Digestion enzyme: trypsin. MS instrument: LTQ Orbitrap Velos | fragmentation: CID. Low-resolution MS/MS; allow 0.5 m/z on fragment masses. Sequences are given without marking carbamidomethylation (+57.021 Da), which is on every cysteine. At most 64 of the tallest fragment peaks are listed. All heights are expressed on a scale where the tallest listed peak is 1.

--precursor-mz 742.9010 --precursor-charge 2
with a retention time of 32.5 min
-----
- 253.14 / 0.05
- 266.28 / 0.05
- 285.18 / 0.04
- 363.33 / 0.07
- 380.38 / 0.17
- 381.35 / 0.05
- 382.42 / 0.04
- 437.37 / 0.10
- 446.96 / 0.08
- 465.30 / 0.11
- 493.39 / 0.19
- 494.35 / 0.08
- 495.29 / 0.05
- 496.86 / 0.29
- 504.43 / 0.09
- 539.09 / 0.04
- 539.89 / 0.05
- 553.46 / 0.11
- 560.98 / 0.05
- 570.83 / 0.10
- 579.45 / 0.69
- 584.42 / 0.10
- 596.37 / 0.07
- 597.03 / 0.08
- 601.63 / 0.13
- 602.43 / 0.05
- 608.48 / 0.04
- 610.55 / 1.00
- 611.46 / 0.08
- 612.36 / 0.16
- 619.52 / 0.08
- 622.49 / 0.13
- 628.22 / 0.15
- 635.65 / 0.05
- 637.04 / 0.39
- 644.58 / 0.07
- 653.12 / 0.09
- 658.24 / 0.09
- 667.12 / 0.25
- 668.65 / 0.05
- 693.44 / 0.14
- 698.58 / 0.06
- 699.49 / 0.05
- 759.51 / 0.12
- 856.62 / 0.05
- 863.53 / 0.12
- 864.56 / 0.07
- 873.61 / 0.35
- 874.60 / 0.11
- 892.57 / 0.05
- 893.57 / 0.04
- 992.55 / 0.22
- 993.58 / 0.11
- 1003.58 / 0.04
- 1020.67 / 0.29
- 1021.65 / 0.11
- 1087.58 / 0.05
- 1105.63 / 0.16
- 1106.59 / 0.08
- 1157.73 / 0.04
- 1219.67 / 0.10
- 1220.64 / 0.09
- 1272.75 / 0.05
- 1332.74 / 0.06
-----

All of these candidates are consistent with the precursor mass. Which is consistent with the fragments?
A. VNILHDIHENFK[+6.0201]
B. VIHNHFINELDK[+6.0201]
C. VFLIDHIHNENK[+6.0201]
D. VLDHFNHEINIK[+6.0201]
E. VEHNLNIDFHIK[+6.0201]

Option D.

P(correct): 99%
Fragment matches: 266.28 -> y2, 363.33 -> y3-NH3, 380.38 -> y3, 381.35 -> y3 M+1, 437.37 -> a4 or y7^2+, 465.30 -> b4, 493.39 -> y4, 494.35 -> y4 M+1, 496.86 -> b8^2+, 553.46 -> b9^2+, 579.45 -> y9^2+, 584.42 -> a5, 610.55 -> b10^2+, 612.36 -> b5, 622.49 -> y5, 637.04 -> y10^2+, 667.12 -> b11^2+, 693.44 -> y11^2+, 759.51 -> y6, 856.62 -> y7-NH3, 863.53 -> b7, 864.56 -> b7 M+1, 873.61 -> y7, 874.60 -> y7 M+1, 992.55 -> b8, 993.58 -> b8 M+1, 1003.58 -> y8-NH3, 1020.67 -> y8, 1021.65 -> y8 M+1, 1087.58 -> b9-H2O, 1105.63 -> b9, 1106.59 -> b9 M+1, 1157.73 -> y9, 1219.67 -> b10, 1220.64 -> b10 M+1, 1272.75 -> y10, 1332.74 -> b11